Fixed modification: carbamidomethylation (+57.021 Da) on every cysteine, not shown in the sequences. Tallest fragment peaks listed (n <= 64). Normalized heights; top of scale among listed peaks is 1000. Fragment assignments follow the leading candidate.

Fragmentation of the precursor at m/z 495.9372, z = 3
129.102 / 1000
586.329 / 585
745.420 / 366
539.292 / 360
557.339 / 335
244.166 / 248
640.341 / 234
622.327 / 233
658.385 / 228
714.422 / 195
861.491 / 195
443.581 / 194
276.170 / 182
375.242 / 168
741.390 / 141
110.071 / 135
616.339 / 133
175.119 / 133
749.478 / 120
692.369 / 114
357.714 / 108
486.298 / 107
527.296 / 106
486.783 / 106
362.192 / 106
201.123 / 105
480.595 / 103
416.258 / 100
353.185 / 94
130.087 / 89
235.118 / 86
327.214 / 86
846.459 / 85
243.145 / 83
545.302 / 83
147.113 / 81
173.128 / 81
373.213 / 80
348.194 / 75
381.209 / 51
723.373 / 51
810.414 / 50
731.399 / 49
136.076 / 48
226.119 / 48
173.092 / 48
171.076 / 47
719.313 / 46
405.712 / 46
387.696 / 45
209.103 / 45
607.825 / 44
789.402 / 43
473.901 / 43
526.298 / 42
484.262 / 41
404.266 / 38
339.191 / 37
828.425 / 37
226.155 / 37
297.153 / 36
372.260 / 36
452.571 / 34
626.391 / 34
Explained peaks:
129.102	y1-18
130.087	y1-17
147.113	y1
226.155	y2-18
244.166	y2
327.214	b3
362.192	b7-18^2
372.260	y3
373.213	y7^2
405.712	b8-18^2
486.298	y4
539.292	b5
557.339	y5
622.327	b6-18
640.341	b6
658.385	y6
723.373	b7-18
741.390	b7
745.420	y7
810.414	b8-18
828.425	b8
846.459	y8
Call: GRLPDTTSTANKPK (0.99)
Modified residues: none
Calculated mass: 1484.7947 Da
Bonds covered: 10 of 13
Order not shown by the fragments: G1-L3, P4-D5
Further peaks fit a co-eluting peptide: TM[Oxidation]RAEGGM[Oxidation]AEIQR/3 at m/z 494.57, with y1 175.119, y3 416.258, y4 545.302, y5 616.339, b7 719.313

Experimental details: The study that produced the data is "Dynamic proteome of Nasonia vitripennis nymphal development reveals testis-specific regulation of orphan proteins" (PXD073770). Organism of origin: Nasonia vitripennis. Proteins were digested with trypsin. The data come from Q Exactive HF.